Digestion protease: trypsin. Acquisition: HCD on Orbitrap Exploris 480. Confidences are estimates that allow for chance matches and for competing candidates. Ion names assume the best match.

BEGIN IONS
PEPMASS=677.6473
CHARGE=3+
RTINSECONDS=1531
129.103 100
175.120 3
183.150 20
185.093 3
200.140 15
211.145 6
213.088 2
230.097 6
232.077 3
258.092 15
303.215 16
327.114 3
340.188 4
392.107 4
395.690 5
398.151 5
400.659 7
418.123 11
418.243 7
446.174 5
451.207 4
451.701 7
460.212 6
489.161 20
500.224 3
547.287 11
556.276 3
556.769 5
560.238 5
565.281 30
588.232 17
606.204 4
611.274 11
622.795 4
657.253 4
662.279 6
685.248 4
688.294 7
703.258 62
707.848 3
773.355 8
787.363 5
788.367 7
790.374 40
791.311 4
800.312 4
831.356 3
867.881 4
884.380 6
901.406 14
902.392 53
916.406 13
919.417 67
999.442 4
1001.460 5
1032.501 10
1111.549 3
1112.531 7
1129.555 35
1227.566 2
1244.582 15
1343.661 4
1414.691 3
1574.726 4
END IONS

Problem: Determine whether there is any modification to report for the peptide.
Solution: Yes, modified as follows: carbamidomethylation on C4 and carbamidomethylation on C5.

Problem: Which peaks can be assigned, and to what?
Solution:
303.215 → y2+
418.243 → y3+
547.287 → y4+
790.374 → y6+
395.690 → y6++
919.417 → y7+
460.212 → y7++
1032.501 → y8+
1129.555 → y9+
565.281 → y9++
1244.582 → y10+
622.795 → y10++
1343.661 → y11+
1414.691 → y12+
707.848 → y12++
1574.726 → y13+
867.881 → y14++
916.406 → y15++
611.274 → y15+++
200.140 → b2+
688.294 → b6+
787.363 → b7+
902.392 → b8+
451.701 → b8++
999.442 → b9+
500.224 → b9++
1112.531 → b10+
556.769 → b10++
129.103 → y1-H2O+
901.406 → y7-H2O+
451.207 → y7-H2O++
1111.549 → y9-H2O+
556.276 → y9-H2O++
1227.566 → y10-NH3+
884.380 → b8-H2O+
183.150 → int. PI-CO
185.093 → int. DP-CO
211.145 → int. PI
213.088 → int. DP
230.097 → int. PC[Carbamidomethyl]-CO
232.077 → int. C[Carbamidomethyl]A
258.092 → int. PC[Carbamidomethyl]
340.188 → int. PIE
392.107 → int. C[Carbamidomethyl]C[Carbamidomethyl]A
418.123 → int. PC[Carbamidomethyl]C[Carbamidomethyl]
446.174 → int. C[Carbamidomethyl]AVD
489.161 → int. PC[Carbamidomethyl]C[Carbamidomethyl]A
588.232 → int. PC[Carbamidomethyl]C[Carbamidomethyl]AV
703.258 → int. PC[Carbamidomethyl]C[Carbamidomethyl]AVD

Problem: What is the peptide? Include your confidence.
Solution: AKPC[Carbamidomethyl]C[Carbamidomethyl]AVDPIENEEDRK (99%)